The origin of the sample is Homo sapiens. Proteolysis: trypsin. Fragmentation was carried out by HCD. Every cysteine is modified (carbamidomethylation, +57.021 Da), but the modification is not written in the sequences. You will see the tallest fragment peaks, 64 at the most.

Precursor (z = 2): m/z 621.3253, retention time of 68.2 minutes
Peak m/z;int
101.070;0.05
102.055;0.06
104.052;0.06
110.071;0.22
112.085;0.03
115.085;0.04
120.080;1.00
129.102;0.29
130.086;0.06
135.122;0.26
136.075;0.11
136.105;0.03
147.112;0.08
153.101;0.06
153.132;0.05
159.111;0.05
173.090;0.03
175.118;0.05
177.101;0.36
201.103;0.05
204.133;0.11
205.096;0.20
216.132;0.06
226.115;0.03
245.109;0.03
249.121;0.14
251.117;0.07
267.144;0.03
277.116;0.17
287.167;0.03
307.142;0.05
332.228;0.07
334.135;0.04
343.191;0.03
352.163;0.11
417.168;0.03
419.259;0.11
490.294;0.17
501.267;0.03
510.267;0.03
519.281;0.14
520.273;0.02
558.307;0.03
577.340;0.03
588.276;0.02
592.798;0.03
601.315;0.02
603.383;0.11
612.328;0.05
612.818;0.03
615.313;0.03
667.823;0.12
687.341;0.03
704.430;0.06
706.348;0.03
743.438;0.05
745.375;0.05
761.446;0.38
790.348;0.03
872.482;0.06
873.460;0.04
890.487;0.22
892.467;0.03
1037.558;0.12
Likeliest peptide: GFFEGTIASKGK
Chance of being right: 99%
Close rivals: nothing close
Modifications: none; Calculated monoisotopic mass: 1240.6452 Da; Precursor mass error: -7.4 ppm; Bonds covered: 10 of 11; Measured neutral mass: 1240.636 Da
Annotated peaks: {"102.06": "imm E", "120.08": "imm F", "129.10": "y1-H2O", "130.09": "y1-NH3", "147.11": "y1", "177.10": "a2", "204.13": "y2", "205.10": "b2", "216.13": "internal SK", "249.12": "internal FE-CO", "277.12": "internal FE", "332.23": "y3", "334.14": "internal FEG", "352.16": "b3", "419.26": "y4", "490.29": "y5", "519.28": "y10++", "603.38": "y6", "612.82": "prec-NH3++", "704.43": "y7", "743.44": "y8-H2O", "761.45": "y8", "872.48": "y9-H2O", "873.46": "y9-NH3", "890.49": "y9", "1037.56": "y10"}